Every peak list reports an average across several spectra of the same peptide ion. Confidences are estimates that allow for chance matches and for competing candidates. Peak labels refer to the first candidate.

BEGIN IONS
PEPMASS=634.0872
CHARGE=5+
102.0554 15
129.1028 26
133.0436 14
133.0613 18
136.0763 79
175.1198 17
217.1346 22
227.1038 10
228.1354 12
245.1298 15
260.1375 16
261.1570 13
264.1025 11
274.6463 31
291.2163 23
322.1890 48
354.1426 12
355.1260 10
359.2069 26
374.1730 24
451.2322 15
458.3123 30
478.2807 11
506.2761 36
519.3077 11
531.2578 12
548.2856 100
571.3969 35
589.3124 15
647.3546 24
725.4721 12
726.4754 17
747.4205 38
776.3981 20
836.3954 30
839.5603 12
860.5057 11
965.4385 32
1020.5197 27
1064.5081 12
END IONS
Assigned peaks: y1 (175.1198), y2 (322.1890), y3 (451.2322), y4 (548.2856), y4++ (274.6463), y5 (647.3546), y6 (776.3981), y8 (1020.5197), b1 (260.1375), b2 (359.2069), b3 (506.2761), b6 (836.3954), b7 (965.4385), b8 (1064.5081), y4-NH3 (531.2578), b4-H2O (589.3124), a3 (478.2807), internal PF-CO (217.1346), internal PE (227.1038), internal VQ (228.1354), internal PF (245.1298), internal PFE (374.1730), immonium E (102.0554), immonium C(cam) (133.0436), immonium Y (136.0763)
Candidate: (itraq4)-DVFTNDEVC(cam)SDSYVQQDPFEVPEFR
Confidence: 99%
PTMs: an iTRAQ 4-plex tag on the N-terminus and carbamidomethylation on C9
Elemental formula: C136[13C]3H200N33[15N]O49S
Bonds covered: 13 of 24
Organism: Plasmodium falciparum

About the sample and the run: Sample origin: Plasmodium falciparum. Fragmentation was done with HCD.